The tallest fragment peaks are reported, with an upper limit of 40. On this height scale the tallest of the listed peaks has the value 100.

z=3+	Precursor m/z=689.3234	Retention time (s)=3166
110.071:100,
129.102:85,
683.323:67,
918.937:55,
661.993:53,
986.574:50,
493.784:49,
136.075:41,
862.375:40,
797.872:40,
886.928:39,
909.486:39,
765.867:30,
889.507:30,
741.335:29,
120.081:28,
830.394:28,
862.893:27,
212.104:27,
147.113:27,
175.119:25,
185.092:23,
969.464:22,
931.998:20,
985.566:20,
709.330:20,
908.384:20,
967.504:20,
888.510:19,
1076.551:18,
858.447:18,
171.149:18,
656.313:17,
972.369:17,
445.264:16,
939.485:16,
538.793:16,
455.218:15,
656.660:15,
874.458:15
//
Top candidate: QTLELARNPAMM(+15.99)QEMMR
Assignment confidence: doubtful, 30%
Not ruled out: QTLELARNPAM(+15.99)MQEMMR - doubtful, 25%; QTLEIARNPAMM(+15.99)QEMMR - doubtful, 15%; QTLELARNPAMMQEM(+15.99)MR - doubtful, 10%
Measured neutral mass: 2064.948 Da
Labelled peaks (best match): 175.119 -> y1+ | 972.369 -> y7+ | 741.335 -> y12++ | 797.872 -> y13++ | 862.375 -> y14++ | 918.937 -> y15++ | 969.464 -> y16++ | 908.384 -> y7-CH4SO+ | 709.330 -> y12-CH4SO++ | 830.394 -> y14-CH4SO++ | 212.104 -> b2-H2O+ | 455.218 -> b4-NH3+ | 909.486 -> b8-NH3+ | 538.793 -> b10-H2O++ | 683.323 -> precursor-H2O+++

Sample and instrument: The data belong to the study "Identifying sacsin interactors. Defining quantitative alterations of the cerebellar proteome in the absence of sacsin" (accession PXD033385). The study covers Homo sapiens and Mus musculus. Sample details: strain: C57BL/6; material: cerebellum; genotype: wild type; extract: whole tissue lysate (8 M urea); method: Orbitrap Exploris 480. enzyme=trypsin. Fragmentation technique: HCD.